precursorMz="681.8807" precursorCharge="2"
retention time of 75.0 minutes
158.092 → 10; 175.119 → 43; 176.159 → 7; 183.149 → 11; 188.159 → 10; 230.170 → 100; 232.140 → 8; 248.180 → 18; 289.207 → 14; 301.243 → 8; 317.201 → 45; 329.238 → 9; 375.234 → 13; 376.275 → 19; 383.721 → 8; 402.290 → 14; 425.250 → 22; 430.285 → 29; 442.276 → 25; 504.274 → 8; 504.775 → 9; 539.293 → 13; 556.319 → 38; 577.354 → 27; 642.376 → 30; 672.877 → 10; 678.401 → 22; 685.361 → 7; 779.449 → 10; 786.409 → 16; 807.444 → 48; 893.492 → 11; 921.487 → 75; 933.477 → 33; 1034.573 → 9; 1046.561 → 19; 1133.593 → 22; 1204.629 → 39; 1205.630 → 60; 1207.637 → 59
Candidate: (tmt)-SIFTENPLGR
Match confidence: near certain
PTMs: a TMT 6/10/11-plex tag on the N-terminus; Elemental formula: C58[13C]4H100N15[15N]O18; Monoisotopic mass: 1361.7506 Da; Error: -2.8 ppm; Backbone bonds with an ion: 8 of 9; Precursor neutral mass: 1361.747 Da; Residues the ladder does not order: P7-L8
Assigned peaks: y1 (175.119) | y2 (232.140) | y4 (442.276) | y5 (556.319) | y6 (685.361) | y7 (786.409) | y8 (933.477) | y9 (1046.561) | b1 (317.201) | b2 (430.285) | b3 (577.354) | b4 (678.401) | b5 (807.444) | b6 (921.487) | y1-NH3 (158.092) | y4-NH3 (425.250) | y5-NH3 (539.293) | a1 (289.207) | a2 (402.290) | a5 (779.449) | a6 (893.492) | precursor-H2O²⁺ (672.877) | tag ion (230.170)

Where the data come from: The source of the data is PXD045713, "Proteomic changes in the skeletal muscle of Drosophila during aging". Source organism: Drosophila melanogaster. Recorded for this sample: run type: fraction series; strain: w1118; material: thorax (skeletal muscle), male; mixed conditions: age 1 week and 8 weeks; fraction: 1. The protease used was trypsin. Recorded with HCD fragmentation (instrument: Orbitrap Fusion).